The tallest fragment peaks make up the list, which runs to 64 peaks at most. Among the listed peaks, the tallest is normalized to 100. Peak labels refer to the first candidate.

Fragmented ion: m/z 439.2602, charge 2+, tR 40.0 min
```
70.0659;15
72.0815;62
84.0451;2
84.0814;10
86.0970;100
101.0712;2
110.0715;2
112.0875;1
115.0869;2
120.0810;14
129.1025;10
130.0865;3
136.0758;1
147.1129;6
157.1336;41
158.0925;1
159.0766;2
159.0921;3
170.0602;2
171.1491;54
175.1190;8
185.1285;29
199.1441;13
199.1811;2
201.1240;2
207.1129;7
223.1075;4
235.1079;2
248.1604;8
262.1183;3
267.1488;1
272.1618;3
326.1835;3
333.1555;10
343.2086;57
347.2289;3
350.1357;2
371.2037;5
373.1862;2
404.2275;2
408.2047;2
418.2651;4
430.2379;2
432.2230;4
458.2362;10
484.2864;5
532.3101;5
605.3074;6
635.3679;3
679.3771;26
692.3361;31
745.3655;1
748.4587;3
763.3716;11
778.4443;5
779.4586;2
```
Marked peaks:
- imm(V), 72.0815
- imm(K-17), 84.0814
- imm(F), 120.0810
- y1-18, 129.1025
- y1-17, 130.0865
- y1, 147.1129
- a2, 171.1491
- b2, 199.1441
- y4-17^2, 201.1240
- y2, 248.1604
- FNA internal, 333.1555
- y3, 347.2289
- y4, 418.2651
- VFNA internal, 432.2230
- y5, 532.3101
- y6, 679.3771
- y7, 778.4443
Shortlist: {"VVFNAVTK": "99%"}
PTMs: none
Theoretical neutral mass: 876.5069 Da
Intensity explained: 39%
Residues whose order the peaks leave open: none
Likely interfering peptide: LASFDPAR, charge 2, m/z 438.73; its peaks: y1 175.1190, b2 185.1285, b3 272.1618, y3 343.2086, y4 458.2362, y5 605.3074, y6 692.3361, y7 763.3716

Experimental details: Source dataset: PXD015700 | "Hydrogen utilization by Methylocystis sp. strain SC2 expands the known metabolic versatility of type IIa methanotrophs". The origin of the sample is Methylocystis hydrogenophila. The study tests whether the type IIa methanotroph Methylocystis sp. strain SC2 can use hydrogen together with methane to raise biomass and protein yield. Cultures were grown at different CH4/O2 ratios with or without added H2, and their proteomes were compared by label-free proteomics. Recorded for this sample: strain: SC2; material: cells. Protease used: trypsin. The instrument was Q Exactive.